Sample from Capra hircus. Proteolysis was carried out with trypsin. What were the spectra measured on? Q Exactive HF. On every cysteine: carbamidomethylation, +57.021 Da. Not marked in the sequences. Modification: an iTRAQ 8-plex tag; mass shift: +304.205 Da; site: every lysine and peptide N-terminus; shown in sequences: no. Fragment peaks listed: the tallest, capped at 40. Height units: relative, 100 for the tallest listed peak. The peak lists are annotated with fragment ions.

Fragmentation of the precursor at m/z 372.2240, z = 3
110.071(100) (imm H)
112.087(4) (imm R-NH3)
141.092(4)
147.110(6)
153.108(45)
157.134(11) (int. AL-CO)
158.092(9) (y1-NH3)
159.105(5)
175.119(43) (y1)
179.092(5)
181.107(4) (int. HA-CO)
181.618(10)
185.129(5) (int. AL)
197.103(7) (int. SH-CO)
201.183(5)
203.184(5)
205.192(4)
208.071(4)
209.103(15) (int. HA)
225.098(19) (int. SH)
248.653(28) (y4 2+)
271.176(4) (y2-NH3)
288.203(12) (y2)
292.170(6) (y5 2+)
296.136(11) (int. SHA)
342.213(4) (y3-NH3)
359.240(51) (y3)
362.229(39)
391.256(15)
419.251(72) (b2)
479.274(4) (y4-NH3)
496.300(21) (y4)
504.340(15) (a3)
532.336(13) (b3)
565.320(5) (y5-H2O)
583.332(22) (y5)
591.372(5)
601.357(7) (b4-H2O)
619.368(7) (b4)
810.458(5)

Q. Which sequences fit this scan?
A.
- GGLSHALR, 99%

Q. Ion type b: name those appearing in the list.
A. b2, b3 and b4.

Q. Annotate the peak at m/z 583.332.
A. It is y5 at m/z 583.332: the last 5 residues (SHALR), charge 1+.

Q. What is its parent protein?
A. TBC1 domain family member 15 (TBC1D15, A0A452G7E4), residues 345 to 352; it is shared, with other genes numbering 2.